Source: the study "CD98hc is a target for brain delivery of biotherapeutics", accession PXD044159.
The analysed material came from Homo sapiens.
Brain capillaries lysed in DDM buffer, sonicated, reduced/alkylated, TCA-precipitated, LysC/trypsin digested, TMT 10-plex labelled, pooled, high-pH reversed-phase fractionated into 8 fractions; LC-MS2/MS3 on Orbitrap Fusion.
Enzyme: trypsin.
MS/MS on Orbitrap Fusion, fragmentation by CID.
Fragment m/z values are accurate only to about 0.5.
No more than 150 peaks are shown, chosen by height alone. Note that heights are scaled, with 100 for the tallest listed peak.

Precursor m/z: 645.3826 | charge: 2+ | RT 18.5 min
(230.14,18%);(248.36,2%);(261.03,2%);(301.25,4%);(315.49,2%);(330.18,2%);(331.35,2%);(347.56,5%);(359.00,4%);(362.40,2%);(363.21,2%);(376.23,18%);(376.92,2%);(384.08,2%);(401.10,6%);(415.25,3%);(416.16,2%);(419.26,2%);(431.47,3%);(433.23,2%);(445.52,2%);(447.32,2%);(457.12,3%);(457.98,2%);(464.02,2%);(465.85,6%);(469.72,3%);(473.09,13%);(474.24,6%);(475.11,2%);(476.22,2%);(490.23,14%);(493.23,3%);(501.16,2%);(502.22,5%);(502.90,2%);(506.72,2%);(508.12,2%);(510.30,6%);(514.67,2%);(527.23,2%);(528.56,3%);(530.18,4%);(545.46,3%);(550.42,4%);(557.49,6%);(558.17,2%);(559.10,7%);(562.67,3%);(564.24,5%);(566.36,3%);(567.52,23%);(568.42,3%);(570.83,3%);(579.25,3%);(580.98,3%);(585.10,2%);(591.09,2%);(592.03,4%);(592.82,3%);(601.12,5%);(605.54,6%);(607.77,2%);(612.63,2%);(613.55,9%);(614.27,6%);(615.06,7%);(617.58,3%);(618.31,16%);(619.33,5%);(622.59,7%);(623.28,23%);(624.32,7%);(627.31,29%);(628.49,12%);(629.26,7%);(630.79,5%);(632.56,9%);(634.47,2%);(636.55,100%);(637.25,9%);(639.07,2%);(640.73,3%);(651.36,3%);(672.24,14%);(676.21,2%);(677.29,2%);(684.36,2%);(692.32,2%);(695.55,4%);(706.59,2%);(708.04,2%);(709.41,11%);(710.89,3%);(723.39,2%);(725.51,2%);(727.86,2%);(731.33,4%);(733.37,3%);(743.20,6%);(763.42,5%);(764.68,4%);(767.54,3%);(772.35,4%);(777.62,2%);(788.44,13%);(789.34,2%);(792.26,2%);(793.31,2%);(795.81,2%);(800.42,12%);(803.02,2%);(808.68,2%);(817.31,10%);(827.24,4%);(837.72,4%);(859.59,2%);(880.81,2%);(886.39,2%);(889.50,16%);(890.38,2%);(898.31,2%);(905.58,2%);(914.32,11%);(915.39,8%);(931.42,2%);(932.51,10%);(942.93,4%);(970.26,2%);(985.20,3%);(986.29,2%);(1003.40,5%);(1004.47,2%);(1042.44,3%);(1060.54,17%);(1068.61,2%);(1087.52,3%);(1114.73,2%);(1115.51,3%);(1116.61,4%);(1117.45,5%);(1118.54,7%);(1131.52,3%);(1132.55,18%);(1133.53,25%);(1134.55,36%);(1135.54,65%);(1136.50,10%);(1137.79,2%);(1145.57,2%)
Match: (tmt)-GNTGLQNK(tmt), 0.99
Modifications: a TMT 6/10/11-plex tag on the N-terminus and a TMT 6/10/11-plex tag on K8
Chemical formula: C49[13C]8H98N14[15N]2O17
Precursor mass error: +0.1 ppm
Matched intensity: 26%
Cleavages seen: 6 of 7
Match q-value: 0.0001
From protein: Zinc finger protein 385D (ZNF385D, Q9H6B1)
Species: Homo sapiens
Neutral mass: 1288.751 Da
Residues whose order the peaks leave open: G1-N2
Fragment matches: y1 (376.23), y2 (490.23), y3 (618.31), y4 (731.33), y5 (788.44), y6 (889.50), b2 (401.10), b3 (502.22), b5 (672.24), b6 (800.42), b7 (914.32), b2-NH3 (384.08), precursor-H2O^2 (636.55), y3 M+1 (619.33), y5 M+1 (789.34), y6 M+1 (890.38), b7 M+1 (915.39)